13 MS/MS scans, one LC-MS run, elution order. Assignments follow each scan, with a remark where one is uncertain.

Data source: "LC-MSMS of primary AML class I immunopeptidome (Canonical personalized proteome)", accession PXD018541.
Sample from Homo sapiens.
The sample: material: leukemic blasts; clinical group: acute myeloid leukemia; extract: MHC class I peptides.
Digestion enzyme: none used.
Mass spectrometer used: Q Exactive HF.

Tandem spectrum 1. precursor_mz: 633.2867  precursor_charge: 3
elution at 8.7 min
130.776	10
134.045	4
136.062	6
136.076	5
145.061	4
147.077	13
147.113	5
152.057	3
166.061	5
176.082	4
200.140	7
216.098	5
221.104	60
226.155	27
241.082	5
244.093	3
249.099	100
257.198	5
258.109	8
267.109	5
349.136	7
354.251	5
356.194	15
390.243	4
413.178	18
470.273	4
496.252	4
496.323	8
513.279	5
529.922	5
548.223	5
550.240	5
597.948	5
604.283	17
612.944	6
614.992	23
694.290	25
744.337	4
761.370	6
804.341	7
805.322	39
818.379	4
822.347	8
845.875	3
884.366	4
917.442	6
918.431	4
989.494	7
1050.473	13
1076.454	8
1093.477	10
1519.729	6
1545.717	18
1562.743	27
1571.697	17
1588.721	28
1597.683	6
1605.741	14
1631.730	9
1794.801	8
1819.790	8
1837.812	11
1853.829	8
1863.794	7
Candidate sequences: unknown

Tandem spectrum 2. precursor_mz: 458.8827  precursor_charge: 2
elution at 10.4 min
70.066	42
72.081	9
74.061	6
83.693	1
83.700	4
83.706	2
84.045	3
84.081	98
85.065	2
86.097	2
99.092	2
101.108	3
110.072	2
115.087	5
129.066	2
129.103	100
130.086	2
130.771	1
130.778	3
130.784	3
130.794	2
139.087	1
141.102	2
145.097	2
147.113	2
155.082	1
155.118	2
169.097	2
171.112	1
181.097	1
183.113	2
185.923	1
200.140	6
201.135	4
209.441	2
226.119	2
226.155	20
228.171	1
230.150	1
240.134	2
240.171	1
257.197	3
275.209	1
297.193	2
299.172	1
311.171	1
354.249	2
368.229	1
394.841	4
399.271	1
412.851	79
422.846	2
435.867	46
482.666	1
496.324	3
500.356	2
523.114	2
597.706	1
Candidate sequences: no confident match

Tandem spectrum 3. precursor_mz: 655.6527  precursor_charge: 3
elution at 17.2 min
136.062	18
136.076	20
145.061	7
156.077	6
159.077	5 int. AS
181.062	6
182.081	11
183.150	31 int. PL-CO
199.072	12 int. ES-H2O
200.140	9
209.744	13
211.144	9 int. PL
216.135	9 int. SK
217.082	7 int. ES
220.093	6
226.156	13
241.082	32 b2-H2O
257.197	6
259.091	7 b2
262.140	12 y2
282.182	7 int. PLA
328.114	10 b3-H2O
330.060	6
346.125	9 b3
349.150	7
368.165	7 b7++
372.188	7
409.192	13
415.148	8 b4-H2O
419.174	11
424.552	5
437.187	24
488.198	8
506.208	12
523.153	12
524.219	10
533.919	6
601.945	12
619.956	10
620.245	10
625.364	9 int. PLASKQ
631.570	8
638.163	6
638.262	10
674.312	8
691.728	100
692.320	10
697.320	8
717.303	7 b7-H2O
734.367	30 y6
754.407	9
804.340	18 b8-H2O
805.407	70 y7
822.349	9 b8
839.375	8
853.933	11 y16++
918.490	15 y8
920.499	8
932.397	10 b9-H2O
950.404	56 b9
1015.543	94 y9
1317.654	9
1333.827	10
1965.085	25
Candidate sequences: {"[Acetyl]-SESSSKSSQPLASKQEKD": "99%"}

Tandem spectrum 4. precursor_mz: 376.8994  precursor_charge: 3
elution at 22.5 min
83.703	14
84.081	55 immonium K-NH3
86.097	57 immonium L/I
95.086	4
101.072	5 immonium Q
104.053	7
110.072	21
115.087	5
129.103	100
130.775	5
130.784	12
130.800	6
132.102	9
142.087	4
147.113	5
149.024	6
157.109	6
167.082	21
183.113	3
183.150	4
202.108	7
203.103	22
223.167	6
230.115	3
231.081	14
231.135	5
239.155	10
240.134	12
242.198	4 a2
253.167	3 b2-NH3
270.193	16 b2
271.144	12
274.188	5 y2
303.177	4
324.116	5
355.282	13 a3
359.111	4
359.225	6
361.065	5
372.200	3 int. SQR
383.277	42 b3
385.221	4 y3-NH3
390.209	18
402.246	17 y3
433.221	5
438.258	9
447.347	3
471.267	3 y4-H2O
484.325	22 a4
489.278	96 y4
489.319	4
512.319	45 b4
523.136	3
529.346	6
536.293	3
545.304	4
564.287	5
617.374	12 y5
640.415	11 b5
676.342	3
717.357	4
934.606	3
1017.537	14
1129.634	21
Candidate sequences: {"RLLEKSQRV": "98%"}

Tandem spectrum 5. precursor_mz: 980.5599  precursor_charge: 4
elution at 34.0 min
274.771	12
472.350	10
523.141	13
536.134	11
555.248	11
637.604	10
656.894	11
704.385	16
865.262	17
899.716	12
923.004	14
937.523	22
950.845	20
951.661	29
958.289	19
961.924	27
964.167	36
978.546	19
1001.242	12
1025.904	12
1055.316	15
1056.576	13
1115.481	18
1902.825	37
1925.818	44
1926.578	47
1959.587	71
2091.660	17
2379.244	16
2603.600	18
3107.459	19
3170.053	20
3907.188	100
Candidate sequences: not identified

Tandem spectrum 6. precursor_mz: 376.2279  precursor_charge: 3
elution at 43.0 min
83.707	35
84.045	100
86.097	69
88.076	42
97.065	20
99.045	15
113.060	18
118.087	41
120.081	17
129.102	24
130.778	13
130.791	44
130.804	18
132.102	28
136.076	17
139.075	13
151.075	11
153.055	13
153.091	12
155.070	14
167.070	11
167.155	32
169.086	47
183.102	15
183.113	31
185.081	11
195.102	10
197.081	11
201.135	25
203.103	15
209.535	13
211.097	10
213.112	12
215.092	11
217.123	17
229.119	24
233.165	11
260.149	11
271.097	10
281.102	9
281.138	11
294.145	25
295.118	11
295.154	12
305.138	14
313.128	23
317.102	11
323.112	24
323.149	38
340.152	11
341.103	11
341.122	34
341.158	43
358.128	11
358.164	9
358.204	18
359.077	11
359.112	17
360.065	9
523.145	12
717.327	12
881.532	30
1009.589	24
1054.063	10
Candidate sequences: none found

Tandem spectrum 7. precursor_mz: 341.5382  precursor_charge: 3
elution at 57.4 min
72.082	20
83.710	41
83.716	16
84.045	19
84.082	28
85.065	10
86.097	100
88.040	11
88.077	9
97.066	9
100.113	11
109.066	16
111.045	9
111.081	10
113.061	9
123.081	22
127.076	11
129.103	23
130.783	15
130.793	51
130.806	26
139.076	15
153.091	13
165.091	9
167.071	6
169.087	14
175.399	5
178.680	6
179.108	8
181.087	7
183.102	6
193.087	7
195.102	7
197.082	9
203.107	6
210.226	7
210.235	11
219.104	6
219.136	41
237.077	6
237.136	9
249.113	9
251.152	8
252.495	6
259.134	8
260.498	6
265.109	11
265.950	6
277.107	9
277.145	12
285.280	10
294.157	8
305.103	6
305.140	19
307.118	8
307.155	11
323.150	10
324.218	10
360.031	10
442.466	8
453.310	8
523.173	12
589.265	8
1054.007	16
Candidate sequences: unidentified

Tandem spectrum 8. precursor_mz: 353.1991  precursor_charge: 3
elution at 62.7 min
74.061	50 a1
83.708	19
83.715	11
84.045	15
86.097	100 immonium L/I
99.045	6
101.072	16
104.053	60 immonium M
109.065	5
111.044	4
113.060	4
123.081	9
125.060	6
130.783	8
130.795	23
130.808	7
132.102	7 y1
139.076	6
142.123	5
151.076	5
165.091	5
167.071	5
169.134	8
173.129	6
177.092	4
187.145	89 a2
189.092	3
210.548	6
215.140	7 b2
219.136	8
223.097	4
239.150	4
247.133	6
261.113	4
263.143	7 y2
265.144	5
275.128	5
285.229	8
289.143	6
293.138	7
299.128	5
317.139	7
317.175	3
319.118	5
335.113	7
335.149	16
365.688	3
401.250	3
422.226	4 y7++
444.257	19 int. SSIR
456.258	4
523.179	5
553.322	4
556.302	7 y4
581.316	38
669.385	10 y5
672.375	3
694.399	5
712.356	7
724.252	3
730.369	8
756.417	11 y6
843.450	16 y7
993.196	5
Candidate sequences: {"TLSSIRHMI": "99%"}

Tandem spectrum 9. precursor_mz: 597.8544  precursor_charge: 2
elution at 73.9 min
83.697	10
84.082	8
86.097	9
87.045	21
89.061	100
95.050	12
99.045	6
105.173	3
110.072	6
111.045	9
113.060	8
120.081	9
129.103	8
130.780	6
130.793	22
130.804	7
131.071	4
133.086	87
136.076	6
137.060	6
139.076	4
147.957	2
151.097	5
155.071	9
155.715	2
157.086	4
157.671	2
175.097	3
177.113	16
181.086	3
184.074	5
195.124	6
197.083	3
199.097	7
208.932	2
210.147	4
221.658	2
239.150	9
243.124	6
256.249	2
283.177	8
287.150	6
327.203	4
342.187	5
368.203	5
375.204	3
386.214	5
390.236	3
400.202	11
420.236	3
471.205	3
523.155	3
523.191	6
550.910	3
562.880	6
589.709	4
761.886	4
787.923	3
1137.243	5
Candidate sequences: no confident match

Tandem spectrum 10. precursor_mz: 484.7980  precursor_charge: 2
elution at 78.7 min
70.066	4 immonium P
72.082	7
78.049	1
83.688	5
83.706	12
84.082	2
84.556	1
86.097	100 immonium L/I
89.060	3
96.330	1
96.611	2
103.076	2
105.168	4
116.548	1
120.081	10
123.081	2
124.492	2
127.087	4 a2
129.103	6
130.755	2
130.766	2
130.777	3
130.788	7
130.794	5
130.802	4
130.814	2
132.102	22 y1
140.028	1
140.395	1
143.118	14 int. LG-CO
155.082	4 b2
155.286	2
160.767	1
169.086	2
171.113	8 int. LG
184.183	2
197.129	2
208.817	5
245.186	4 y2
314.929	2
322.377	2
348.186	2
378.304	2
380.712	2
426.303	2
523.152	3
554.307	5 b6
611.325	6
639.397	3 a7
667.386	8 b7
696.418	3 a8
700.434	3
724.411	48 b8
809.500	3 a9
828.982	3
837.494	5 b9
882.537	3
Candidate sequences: {"GPRTAALGLL": "85%", "another sequence or form": "15%"}

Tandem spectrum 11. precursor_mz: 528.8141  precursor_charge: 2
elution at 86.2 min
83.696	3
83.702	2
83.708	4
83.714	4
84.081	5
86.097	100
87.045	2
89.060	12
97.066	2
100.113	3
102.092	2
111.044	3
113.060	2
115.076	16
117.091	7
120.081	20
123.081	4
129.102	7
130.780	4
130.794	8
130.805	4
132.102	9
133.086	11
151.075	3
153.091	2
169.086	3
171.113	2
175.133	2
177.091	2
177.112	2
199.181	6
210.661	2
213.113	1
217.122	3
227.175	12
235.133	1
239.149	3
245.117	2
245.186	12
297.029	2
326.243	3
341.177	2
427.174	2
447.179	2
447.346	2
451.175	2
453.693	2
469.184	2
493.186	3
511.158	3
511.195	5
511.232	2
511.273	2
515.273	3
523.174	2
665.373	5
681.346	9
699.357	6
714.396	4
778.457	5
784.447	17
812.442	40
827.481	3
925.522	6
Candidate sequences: no peptide assigned

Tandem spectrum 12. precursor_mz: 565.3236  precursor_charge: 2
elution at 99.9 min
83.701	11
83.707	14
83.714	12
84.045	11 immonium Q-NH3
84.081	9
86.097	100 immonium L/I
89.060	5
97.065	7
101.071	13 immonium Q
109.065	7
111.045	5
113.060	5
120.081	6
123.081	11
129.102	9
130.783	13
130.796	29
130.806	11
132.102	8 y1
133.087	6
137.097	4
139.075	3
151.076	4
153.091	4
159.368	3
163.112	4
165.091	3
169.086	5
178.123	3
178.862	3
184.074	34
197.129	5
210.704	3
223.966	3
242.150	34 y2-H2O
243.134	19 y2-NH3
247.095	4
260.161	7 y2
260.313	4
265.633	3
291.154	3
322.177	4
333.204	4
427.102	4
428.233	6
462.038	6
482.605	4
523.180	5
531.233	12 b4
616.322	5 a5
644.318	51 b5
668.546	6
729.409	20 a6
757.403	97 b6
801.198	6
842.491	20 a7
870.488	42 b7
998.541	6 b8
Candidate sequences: {"RQDMLILQI": "95%"}

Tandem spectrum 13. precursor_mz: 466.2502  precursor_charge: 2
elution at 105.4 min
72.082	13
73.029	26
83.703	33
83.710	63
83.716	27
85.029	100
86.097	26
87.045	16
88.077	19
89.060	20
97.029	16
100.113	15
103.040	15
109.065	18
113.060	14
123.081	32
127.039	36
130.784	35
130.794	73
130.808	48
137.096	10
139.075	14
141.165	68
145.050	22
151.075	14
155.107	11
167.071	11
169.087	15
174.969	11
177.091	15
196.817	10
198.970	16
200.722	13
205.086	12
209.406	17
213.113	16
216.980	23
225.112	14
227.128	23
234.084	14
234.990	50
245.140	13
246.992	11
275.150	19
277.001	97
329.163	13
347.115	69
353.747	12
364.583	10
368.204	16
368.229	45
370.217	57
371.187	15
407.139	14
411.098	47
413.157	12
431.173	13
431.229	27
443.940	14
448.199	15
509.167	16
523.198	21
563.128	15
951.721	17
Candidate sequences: no reliable match